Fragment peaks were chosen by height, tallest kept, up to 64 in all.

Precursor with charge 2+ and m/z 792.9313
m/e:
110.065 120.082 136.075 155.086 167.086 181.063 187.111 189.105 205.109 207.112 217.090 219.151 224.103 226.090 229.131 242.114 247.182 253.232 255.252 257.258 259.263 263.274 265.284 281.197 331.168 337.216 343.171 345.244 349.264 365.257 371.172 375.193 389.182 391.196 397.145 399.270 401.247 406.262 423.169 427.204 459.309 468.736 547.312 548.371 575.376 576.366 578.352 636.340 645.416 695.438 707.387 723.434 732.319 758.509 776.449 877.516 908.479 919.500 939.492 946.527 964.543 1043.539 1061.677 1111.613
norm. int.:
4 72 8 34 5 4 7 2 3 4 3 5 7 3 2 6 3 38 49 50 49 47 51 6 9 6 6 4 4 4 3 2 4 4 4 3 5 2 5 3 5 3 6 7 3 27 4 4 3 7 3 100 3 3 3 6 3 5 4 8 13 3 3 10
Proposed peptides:
  [TMTpro]-TGLFPGSFVENI | 99%
Modified residues: a TMTpro tag on the N-terminus; Formula: C68[13C]7H114N14[15N]2O21; Precursor mass error: -2.5 ppm; Matched intensity: 36%; Bond coverage: 7 of 11; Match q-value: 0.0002; Measured neutral mass: 1583.848 Da; Residues whose order the peaks leave open: G2-L3, P5-G6, E10-I12
Marked peaks: 120.082: imm F; 224.103: internal-PGS-H2O; 242.114: internal-PGS; 375.193: y3; 389.182: internal-FPGS; 391.196: internal-GSFV; 406.262: b1; 548.371: a3; 576.366: b3; 695.438: a4; 723.434: b4; 877.516: b6; 946.527: b7-H2O; 964.543: b7; 1111.613: b8

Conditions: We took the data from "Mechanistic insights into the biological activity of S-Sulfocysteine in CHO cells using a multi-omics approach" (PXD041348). Sample species: Cricetulus griseus. The sample: run type: fraction series; strain: CHO-K1 GS; material: cells; extract: tryptic peptides, high pH reversed-phase fraction; fraction: fraction 3. The sample was digested using trypsin. Recorded on timsTOF Pro.